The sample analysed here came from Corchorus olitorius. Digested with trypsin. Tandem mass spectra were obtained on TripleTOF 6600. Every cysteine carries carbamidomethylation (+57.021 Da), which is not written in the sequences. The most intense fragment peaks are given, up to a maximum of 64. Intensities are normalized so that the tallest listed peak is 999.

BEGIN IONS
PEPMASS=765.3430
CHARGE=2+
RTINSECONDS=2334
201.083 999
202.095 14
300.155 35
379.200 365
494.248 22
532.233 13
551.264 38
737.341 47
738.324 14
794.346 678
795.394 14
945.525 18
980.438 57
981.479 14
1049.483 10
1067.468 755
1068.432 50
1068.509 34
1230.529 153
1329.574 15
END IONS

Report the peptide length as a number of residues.
The peptide is 13 residues long.

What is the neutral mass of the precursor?
A neutral mass of 1528.671 Da follows from (m/z − 1.00728) × 2.

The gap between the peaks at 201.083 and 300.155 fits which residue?
They sit 99.072 apart, and that matches valine (V) (residue mass 99.068).

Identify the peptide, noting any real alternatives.
#1 AEVYSWGWGDFGR (99%)

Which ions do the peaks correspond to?
| m/z | ion |
|---|---|
| 201.083 | b2 |
| 300.155 | b3 |
| 379.200 | y3 |
| 494.248 | y4 |
| 532.233 | b5-H2O |
| 551.264 | y5 |
| 737.341 | y6 |
| 794.346 | y7 |
| 980.438 | y8 |
| 1049.483 | y9-H2O |
| 1067.468 | y9 |
| 1230.529 | y10 |
| 1329.574 | y11 |

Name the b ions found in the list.
b2 and b3.

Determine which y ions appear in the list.
y3, y4, y5, y6, y7, y8, y9, y10 and y11.

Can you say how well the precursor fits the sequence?
The calculated m/z is 765.3440, so the error is -1.4 ppm.